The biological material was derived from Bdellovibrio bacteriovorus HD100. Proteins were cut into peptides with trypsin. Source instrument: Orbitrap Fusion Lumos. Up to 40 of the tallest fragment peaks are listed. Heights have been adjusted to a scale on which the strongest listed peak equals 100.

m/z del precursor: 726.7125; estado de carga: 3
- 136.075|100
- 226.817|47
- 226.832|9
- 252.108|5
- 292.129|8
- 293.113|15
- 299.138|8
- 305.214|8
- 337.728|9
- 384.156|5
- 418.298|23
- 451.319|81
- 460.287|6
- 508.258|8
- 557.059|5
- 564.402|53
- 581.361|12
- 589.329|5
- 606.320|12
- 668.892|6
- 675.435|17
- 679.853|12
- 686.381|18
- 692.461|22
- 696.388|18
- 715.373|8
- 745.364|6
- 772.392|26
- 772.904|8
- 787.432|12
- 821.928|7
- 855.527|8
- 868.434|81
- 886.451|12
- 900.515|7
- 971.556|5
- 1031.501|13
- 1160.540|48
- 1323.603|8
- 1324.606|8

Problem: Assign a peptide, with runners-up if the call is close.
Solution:
1) [+304.2071]-IYDGDYEYYQLK[+304.2071] | firm, 99%

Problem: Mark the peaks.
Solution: 451.319 y1 +K[+304.2071], 564.402 y2 +L, 692.461 y3 +Q, 855.527 y4 +Y, 418.298 b1 +[+304.2071]-I, 581.361 b2 +Y, 696.388 b3 +D, 868.434 b5 +GD, 1031.501 b6 +Y, 1160.540 b7 +E, 1323.603 b8 +Y, 675.435 y3-NH3, 292.129 internal YQ, 293.113 internal YE, 136.075 imm(Y), 305.214 intact tag, 1324.606 b8 M+1
Likely also present: [+304.2071]-NHDTGVSPVFAGGVEYAITPEIATR (4+), giving 460.287 y4, 589.329 y5, 686.381 y6, 772.392 b4, 787.432 y7, 900.515 y8, 971.556 y9